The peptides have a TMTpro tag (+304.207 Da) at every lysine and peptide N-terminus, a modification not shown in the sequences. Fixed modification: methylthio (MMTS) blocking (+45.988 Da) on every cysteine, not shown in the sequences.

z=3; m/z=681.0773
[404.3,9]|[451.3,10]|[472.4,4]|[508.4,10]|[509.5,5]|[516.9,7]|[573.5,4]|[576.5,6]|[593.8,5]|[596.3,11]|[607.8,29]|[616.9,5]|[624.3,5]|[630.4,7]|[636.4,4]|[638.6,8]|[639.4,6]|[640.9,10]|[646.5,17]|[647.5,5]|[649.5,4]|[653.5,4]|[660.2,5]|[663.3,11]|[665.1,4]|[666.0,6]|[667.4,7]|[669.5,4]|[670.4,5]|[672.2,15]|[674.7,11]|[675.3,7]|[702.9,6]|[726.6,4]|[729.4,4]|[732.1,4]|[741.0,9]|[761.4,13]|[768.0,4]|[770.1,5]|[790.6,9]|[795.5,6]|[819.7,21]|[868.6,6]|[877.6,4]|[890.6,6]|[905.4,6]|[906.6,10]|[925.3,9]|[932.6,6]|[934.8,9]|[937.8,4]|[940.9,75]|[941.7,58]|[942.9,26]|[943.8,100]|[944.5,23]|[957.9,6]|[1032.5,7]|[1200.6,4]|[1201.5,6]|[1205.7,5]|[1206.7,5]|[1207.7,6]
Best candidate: VVSKEESIVSSLR
Certainty: 90%
Calculated mass: 2040.2076 Da
Explained intensity: 14%
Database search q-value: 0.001
Protein match: ADP-ribosylation factor GTPase-activating protein 3 (ARFGAP3, Q9NP61)
Protein positions: 264-276
Species: Homo sapiens
Observed mass: 2040.210 Da
Residues whose order the peaks leave open: K4-E5, S7-I8, L12-R13
Assignments: y7 = 761.4, y8 = 890.6, y10^2 = 726.6, y11^2 = 770.1, y12^2 = 819.7, b1 = 404.3, b6^2 = 640.9, b8^2 = 741.0, b9^2 = 790.6, b11^2 = 877.6, b12-H2O^2 = 925.3

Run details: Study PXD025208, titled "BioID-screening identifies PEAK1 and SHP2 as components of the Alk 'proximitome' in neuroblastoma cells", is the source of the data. Organism of origin: Homo sapiens. The sample: strain: neuroblastoma cell line expressing inducible ALK-BirA*; material: cells; extract: streptavidin pull-down of biotinylated proteins. Protein digestion was performed with trypsin. Fragmentation by CID; spectra measured on Orbitrap Fusion Lumos. MS2 resolution: low (0.5 m/z tolerance).